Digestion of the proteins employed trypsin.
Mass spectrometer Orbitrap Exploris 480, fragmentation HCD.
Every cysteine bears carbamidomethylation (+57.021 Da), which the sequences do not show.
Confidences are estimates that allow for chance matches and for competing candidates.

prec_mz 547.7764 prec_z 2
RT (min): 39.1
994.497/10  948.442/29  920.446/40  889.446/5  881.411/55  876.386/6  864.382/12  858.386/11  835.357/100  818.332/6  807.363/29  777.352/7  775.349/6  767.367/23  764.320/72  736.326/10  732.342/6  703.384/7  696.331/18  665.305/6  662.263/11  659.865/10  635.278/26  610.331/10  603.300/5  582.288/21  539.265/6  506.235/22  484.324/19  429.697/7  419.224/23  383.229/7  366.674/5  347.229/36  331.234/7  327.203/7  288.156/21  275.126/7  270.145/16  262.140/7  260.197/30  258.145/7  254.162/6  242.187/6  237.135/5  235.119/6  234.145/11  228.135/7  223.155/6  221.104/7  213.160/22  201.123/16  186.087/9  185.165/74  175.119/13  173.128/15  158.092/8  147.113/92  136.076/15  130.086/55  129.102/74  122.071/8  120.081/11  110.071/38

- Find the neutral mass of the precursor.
  Mass (neutral) 1093.538 Da, computed as (m/z − 1.00728) × 2.

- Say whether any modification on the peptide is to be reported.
  No.

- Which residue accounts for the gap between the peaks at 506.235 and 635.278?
  The peaks are 129.043 apart, matching glutamate (E) with residue mass 129.043.

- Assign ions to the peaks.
  147.11 [y1] | 260.20 [y2] | 331.23 [y3] | 506.24 [b4] | 635.28 [b5] | 764.32 [b6] | 835.36 [b7] | 948.44 [b8] | 129.10 [y1-H2O] | 130.09 [y1-NH3] | 242.19 [y2-H2O] | 818.33 [b7-NH3] | 736.33 [a6] | 807.36 [a7] | 920.45 [a8] | 539.27 [precursor-NH3^2+] | 120.08 [Imm-F]

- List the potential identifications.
  1. RFSDEEAIK (0.99)

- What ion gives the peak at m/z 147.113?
  m/z 147.113 is y1: the last residue (K), charge 1+.

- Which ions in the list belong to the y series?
  y1, y2 and y3.

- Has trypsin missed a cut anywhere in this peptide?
  1: after R1.